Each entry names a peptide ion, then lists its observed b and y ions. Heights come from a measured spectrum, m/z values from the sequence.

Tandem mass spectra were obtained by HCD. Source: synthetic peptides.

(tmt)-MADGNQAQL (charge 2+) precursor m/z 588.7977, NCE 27
(917.435, 999) = b7,(846.398, 629) = b6,(718.339, 440) = b5,
(260.160, 400) = y2,(547.275, 350) = b3,(604.296, 190) = b4,
(432.248, 180) = b2,(361.211, 90) = b1,(331.198, 80) = y3,
(132.102, 40) = y1

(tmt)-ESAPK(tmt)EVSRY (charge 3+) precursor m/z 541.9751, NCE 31
(550.821, 999) = b6^2+,(600.355, 470) = b7^2+,(486.300, 350) = b5^2+,
(633.356, 350) = y9^2+,(643.871, 270) = b8^2+,(524.283, 240) = y4,
(554.322, 230) = y7^2+,(517.282, 200) = b3,(359.213, 160) = b1,
(589.840, 100) = y8^2+,(182.081, 80) = y1,(446.245, 80) = b2,
(425.214, 30) = y3,(338.182, 20) = y2

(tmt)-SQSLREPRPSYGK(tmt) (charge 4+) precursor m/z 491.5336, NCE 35
(517.303, 999) = y7^2+,(433.297, 416) = y2,(465.764, 375) = b6^2+,
(532.293, 250) = b3,(401.243, 208) = b5^2+,(596.361, 208) = y3,
(780.445, 208) = y5,(395.230, 125) = b8^3+,(445.261, 125) = b2,
(581.825, 125) = y8^2+,(683.393, 125) = y4,(376.276, 83) = y1,
(514.290, 83) = b7^2+,(390.726, 42) = y5^2+,(592.341, 42) = b8^2+,
(645.377, 42) = b4

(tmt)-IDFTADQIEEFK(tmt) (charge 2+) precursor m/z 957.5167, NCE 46
(458.281, 999) = b2,(343.254, 280) = b1,(376.276, 220) = y1,
(892.461, 210) = b6,(605.350, 170) = b3,(523.344, 130) = y2,
(706.397, 120) = b4,(652.387, 50) = y3,(777.434, 50) = b5,
(1020.520, 50) = b7,(781.429, 30) = y4,(894.513, 20) = y5

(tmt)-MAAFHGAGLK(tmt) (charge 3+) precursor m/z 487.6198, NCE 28
(674.440, 999) = y5,(650.353, 989) = b4,(422.720, 869) = b6^2+,
(394.210, 649) = b5^2+,(546.381, 619) = y3,(458.239, 490) = b7^2+,
(486.750, 360) = b8^2+,(617.418, 330) = y4,(376.276, 300) = y1,
(406.253, 300) = y6^2+,(503.285, 260) = b3,(489.360, 150) = y2,
(543.292, 60) = b9^2+,(787.412, 40) = b5,(432.248, 30) = b2,
(361.211, 20) = b1,(811.499, 20) = y6,(479.787, 10) = y7^2+